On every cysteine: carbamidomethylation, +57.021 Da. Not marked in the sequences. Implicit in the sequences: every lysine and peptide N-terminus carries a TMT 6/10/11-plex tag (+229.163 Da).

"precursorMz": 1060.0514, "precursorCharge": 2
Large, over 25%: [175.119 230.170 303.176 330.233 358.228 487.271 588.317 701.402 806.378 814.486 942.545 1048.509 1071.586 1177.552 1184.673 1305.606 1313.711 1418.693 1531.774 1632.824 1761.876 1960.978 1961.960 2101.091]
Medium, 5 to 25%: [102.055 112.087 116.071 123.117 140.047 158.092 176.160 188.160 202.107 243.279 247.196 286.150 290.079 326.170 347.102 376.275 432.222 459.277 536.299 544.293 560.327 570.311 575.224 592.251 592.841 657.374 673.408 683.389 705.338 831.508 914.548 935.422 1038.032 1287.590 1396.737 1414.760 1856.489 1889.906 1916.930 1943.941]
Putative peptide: QETLLQELETICEGAR
Chance of being right: 99%
Modifications: only the fixed ones
Monoisotopic mass: 2118.0830 Da
Mass error: +2.5 ppm
Explained intensity: 75%
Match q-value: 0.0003
Organism: Nematostella vectensis
Neutral mass: 2118.088 Da
Residues the ladder does not order: G14-A15
Fragment assignments: 102.06 is imm E | 112.09 is imm R-NH3 | 158.09 is y1-NH3 | 175.12 is y1 | 230.17 is cleaved tag | 286.15 is y3-NH3 | 290.08 is int. CE | 303.18 is y3 | 330.23 is a1 | 347.10 is int. CEG | 358.23 is b1 | 432.22 is y4 | 459.28 is a2 | 487.27 is b2 | 560.33 is a3 | 570.31 is b3-H2O | 575.22 is y5-NH3 | 588.32 is b3 | 592.25 is y5 | 673.41 is a4 | 683.39 is b4-H2O | 701.40 is b4 | 705.34 is y6 | 806.38 is y7 | 814.49 is b5 | 914.55 is a6 | 935.42 is y8 | 942.55 is b6 | 1048.51 is y9 | 1071.59 is b7 | 1177.55 is y10 | 1184.67 is b8 | 1287.59 is y11-H2O | 1305.61 is y11 | 1313.71 is b9 | 1414.76 is b10 | 1418.69 is y12 | 1531.77 is y13 | 1632.82 is y14 | 1761.88 is y15

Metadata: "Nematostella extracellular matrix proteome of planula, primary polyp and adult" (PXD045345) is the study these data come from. The sample material stems from Nematostella vectensis. Experimental condition: material: decellularized mesoglea (extracellular matrix). Enzyme: trypsin. The mass spectrometer was Q Exactive.